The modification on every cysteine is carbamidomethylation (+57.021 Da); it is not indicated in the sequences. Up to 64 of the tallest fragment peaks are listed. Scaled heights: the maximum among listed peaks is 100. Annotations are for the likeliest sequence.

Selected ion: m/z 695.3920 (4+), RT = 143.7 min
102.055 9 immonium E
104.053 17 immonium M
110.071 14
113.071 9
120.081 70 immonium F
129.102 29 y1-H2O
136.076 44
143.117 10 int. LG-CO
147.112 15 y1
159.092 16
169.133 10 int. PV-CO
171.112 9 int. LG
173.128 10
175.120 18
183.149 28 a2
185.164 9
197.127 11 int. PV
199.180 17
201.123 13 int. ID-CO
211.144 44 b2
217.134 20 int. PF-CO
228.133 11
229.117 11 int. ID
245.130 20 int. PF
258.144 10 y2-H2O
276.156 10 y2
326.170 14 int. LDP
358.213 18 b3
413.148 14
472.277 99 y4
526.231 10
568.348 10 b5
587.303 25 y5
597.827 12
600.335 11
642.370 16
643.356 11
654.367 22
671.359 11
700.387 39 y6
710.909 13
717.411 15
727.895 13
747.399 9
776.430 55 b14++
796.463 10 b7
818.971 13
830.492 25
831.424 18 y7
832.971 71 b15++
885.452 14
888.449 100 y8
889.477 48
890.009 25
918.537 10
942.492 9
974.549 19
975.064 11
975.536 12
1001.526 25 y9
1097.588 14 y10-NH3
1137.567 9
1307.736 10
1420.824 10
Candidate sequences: {"LPFPIIDDKGRDLAILLGMLDPVEK": 0.99}
Chemical formula: C128H212N30O36S | Error: -0.4 ppm | Intensity explained: 62% | Backbone bonds with an ion: 14 of 24 | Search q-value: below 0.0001 | Species: Mus musculus | Observed mass: 2777.539 Da

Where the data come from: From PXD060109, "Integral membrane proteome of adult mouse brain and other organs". Material from Mus musculus was analysed. Recorded for this sample: genotype: wild type; material: forebrain; extract: integral membrane fraction (carbonate-extracted); time: adult. Protease used: trypsin.